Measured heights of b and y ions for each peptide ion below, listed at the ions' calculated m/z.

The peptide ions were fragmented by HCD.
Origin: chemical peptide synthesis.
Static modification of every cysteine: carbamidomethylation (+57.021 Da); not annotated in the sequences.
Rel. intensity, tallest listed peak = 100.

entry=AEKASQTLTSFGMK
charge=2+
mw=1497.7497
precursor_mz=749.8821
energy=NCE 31
mass abundance label
147.113 22 y1
201.087 11 b2
278.153 7 y2
329.182 16 b3
335.175 17 y3
400.219 45 b4
482.243 14 y4
487.251 9 b5
569.275 28 y5
611.309 3 b12++
615.310 8 b6
649.842 89 y12++
670.323 32 y6
714.364 15 y13++
716.357 4 b7
783.407 17 y7
884.455 39 y8
1012.513 19 y9
1099.545 100 y10
1170.582 76 y11
1298.677 13 y12

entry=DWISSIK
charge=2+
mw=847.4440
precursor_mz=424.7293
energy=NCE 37
mass abundance label
147.113 76 y1
260.197 42 y2
302.114 56 b2
347.229 44 y3
434.261 100 y4
547.345 88 y5

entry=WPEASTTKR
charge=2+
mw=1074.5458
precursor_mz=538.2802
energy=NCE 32
mass abundance label
175.119 24 y1
284.139 6 b2
296.674 1 y5++
303.214 4 y2
332.193 2 y6++
396.714 4 y7++
404.262 3 y3
413.182 6 b3
445.241 100 y8++
484.219 1 b4
505.309 7 y4
592.341 20 y5
663.378 41 y6
792.421 35 y7
889.474 53 y8